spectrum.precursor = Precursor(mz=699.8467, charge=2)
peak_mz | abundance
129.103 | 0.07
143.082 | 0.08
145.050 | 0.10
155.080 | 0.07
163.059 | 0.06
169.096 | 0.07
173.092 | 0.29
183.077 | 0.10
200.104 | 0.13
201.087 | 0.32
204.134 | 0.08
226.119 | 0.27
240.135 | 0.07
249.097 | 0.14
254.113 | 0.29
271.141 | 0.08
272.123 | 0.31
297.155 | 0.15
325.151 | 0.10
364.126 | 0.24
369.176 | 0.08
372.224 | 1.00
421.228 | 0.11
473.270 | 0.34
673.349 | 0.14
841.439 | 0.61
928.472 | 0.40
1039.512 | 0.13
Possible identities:
1) EAAAQSPAAETPAGK - 0.99
Mods: none | Precursor error: +0.1 ppm | Explained intensity: 87% | Bond coverage: 8 of 14 | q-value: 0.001 | Source protein: Conserved lysine-rich protein, putative (AFUA_4G12450, Q4WQD6)
What each peak is:
129.103 → y1-H2O
143.082 → internal AA
169.096 → internal PA
173.092 → a2
183.077 → b2-H2O
200.104 → internal AQ
201.087 → b2
204.134 → y2
226.119 → internal PAG
240.135 → internal PAA
254.113 → b3-H2O
271.141 → internal AAQ
272.123 → b3
325.151 → b4-H2O
369.176 → internal PAAE
372.224 → y4
421.228 → y9 2+
473.270 → y5
673.349 → y7
841.439 → y9
928.472 → y10
1039.512 → y11-NH3

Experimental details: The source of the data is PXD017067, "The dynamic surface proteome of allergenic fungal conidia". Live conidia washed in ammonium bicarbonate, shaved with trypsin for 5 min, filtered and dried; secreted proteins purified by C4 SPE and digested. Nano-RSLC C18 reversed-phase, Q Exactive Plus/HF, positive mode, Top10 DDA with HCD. Sample details: material: resting conidia. Enzymatic digestion was performed using trypsin.